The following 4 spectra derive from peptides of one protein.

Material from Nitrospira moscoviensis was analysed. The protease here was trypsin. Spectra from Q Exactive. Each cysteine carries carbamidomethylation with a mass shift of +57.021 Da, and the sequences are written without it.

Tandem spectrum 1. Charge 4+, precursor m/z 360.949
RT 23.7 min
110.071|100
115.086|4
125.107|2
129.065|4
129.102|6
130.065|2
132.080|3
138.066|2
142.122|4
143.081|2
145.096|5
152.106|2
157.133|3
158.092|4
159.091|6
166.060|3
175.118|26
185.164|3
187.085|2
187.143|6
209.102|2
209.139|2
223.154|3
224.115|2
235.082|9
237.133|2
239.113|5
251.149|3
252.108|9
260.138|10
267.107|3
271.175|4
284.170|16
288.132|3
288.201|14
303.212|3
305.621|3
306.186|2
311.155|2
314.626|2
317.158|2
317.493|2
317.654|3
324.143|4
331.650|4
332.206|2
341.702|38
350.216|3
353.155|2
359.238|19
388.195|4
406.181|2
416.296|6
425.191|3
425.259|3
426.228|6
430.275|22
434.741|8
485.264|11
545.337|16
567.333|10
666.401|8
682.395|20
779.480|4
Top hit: NHTATHLVHAALR (99%)
Peak assignments: 110.071 [immonium H] | 115.086 [int. AA-CO] | 143.081 [int. AA] | 158.092 [y(1)-NH3+] | 175.118 [y(1)+] | 209.102 [int. HA] | 209.139 [int. VH-CO] | 223.154 [int. HL-CO] | 224.115 [a(2)+] | 235.082 [b(2)-NH3+] | 237.133 [int. VH] | 239.113 [int. HT] | 251.149 [int. HL] | 252.108 [b(2)+] | 271.175 [y(2)-NH3+] | 284.170 [y(5)++] | 288.201 [y(2)+] | 306.186 [y(8)+++] | 331.650 [b(6)++] | 350.216 [int. HLV] | 353.155 [b(3)+] | 359.238 [y(3)+] | 388.195 [b(7)++] | 406.181 [b(4)-H2O+] | 430.275 [y(4)+] | 567.333 [y(5)+] | 666.401 [y(6)+] | 779.480 [y(7)+]

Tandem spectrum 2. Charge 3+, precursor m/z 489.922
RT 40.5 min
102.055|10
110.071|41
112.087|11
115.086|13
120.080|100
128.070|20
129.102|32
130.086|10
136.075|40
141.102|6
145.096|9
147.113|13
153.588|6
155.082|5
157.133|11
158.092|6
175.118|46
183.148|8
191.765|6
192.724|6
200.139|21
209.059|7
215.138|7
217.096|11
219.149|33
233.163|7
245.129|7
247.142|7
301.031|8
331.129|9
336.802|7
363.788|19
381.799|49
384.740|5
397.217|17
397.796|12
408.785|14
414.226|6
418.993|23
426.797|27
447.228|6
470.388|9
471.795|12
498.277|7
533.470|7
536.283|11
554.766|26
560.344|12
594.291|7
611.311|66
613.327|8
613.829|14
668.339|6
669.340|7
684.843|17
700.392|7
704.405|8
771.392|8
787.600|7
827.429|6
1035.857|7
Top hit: VFLGEETRPYTR (99%)
Peak assignments: 102.055 [immonium E] | 112.087 [immonium R-NH3] | 120.080 [immonium F] | 136.075 [immonium Y] | 158.092 [y(1)-NH3+] | 175.118 [y(1)+] | 219.149 [a(2)+] | 247.142 [b(2)+] | 397.217 [y(6)++] | 536.283 [y(4)+] | 554.766 [y(9)++] | 611.311 [y(10)++] | 684.843 [y(11)++]

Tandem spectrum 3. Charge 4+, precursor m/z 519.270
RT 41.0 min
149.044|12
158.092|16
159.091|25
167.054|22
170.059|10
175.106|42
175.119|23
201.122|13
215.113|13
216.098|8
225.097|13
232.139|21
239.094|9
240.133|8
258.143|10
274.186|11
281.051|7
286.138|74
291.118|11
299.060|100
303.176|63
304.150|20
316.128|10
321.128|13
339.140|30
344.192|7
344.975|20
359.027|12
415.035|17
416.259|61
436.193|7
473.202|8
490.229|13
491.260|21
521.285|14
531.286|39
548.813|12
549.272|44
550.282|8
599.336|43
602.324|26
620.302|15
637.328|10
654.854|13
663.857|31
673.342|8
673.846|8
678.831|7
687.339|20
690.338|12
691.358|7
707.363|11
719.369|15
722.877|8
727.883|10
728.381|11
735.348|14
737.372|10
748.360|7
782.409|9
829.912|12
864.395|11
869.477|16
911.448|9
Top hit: KTGGFEQETARPAVADLAGR (99%)
Peak assignments: 158.092 [y(1)-NH3+] | 175.119 [y(1)+] | 215.113 [y(2)-NH3+] | 216.098 [int. TGG] | 232.139 [y(2)+] | 286.138 [int. VAD] | 303.176 [y(3)+] | 344.192 [b(4)+] | 416.259 [y(4)+] | 491.260 [b(5)+] | 531.286 [y(5)+] | 548.813 [y(11)++] | 599.336 [y(12)++] | 602.324 [y(6)+] | 620.302 [b(6)+] | 654.854 [y(13)-H2O++] | 663.857 [y(13)++] | 678.831 [b(13)-NH3++] | 687.339 [b(13)++] | 719.369 [y(14)-NH3++] | 727.883 [y(14)++] | 728.381 [y(14)++ isotope] | 748.360 [b(7)+] | 829.912 [b(16)++] | 869.477 [y(9)+]

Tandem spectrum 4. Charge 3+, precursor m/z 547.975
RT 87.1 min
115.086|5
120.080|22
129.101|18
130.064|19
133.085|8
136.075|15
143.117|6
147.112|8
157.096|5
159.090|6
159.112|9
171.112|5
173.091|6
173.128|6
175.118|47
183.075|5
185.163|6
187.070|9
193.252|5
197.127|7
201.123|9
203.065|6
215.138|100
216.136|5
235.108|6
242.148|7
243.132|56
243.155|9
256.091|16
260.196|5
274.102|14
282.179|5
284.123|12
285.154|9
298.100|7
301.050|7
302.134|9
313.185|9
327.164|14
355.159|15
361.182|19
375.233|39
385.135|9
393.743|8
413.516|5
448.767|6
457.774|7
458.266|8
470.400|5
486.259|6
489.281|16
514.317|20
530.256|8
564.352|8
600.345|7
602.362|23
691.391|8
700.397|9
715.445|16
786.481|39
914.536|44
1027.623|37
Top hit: LEADSVLQAILKGER (99%)
Peak assignments: 175.118 [y(1)+] | 187.070 [int. AD] | 203.065 [int. DS] | 215.138 [a(2)+] | 242.148 [int. LQ] | 243.132 [b(2)+] | 256.091 [int. ADS-H2O] | 274.102 [int. ADS] | 284.123 [int. DSV-H2O] | 302.134 [int. DSV] | 313.185 [int. LQA] | 361.182 [y(3)+] | 393.743 [y(7)++] | 448.767 [y(8)-H2O++] | 457.774 [y(8)++] | 489.281 [y(4)+] | 514.317 [y(9)++] | 602.362 [y(5)+] | 691.391 [y(13)-H2O++] | 700.397 [y(13)++] | 715.445 [y(6)+] | 786.481 [y(7)+] | 914.536 [y(8)+] | 1027.623 [y(9)+]

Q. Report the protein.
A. Alanine--tRNA ligase (alaS, A0A0K2GD80).

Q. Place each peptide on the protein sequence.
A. VFLGEETRPYTR (50-61), KTGGFEQETARPAVADLAGR (433-452), LEADSVLQAILKGER (464-478), NHTATHLVHAALR (564-576).

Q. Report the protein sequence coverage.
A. Sequence coverage is 7% (60 of 877 residues).